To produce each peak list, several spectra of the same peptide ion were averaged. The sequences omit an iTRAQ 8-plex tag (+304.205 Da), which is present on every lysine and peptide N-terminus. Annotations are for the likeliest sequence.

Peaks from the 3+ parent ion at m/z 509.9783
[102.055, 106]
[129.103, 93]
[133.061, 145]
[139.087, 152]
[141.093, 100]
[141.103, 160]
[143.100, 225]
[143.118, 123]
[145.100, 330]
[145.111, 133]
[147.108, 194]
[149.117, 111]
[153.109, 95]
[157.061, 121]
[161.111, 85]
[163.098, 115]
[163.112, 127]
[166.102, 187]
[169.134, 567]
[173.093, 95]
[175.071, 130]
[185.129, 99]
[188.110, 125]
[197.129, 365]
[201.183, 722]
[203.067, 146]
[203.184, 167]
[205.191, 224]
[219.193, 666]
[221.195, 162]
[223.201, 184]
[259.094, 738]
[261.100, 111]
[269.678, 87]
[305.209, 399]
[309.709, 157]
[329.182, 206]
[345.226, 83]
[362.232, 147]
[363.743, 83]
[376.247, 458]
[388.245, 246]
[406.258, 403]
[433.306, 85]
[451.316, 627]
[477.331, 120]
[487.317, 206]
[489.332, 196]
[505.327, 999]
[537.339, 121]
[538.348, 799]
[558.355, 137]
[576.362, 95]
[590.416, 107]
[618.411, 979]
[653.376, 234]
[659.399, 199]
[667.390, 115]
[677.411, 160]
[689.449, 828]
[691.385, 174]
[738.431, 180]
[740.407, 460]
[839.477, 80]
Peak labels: 451.316 = y1; 538.348 = y2; 269.678 = y2++; 653.376 = y3; 740.407 = y4; 839.477 = y5; 406.258 = b1; 505.327 = b2; 618.411 = b3; 689.449 = b4; 433.306 = y1-H2O; 487.317 = b2-H2O; 477.331 = a2; 590.416 = a3; 305.209 = tag ion
Rank 1: TVLAVSDSK (0.99)
Chemical formula: C53[13C]14H118N16[15N]2O21; Theoretical neutral mass: 1526.9129 Da; Matched intensity: 39%; Backbone bonds with an ion: 8 of 8; Source protein: Voltage-gated potassium channel Kch (kch, P31069); Residues: 341-349; Protein's organism: Escherichia coli; Residues the ladder does not order: none

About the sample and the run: Species sampled: Escherichia coli. Frag. method: HCD.